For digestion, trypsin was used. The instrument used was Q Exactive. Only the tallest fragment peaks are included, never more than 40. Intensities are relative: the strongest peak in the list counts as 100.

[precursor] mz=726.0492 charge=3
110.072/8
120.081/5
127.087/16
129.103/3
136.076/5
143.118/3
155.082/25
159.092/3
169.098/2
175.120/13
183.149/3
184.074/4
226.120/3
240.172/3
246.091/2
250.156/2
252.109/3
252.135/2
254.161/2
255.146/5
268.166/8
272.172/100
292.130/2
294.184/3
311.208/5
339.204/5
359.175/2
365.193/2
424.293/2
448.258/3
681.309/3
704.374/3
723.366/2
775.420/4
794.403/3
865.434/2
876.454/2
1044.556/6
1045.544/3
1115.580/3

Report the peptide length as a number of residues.
Number of residues: 21.

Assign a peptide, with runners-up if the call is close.
GPLALMNIHNAPATAAVFDPR
Confidence: 99%
Runners-up: -

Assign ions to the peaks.
Imm-H at 110.072; Imm-F at 120.081; a2 at 127.087; b2 at 155.082; int AP at 169.098; y1 at 175.120; a3 at 240.172; int MN at 246.091; b3-H2O at 250.156; int HN at 252.109; y2-H2O at 254.161; y2-NH3 at 255.146; b3 at 268.166; y2 at 272.172; a4 at 311.208; b4 at 339.204; int LMN at 359.175; int NIH at 365.193; y6 at 704.374; y7 at 775.420; y8 at 876.454; y10 at 1044.556; y11 at 1115.580

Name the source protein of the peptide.
Ribosome biogenesis protein ytm1 (ytm1, Q9C2I5), residues 283 to 303.

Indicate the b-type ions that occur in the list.
b2, b3 and b4.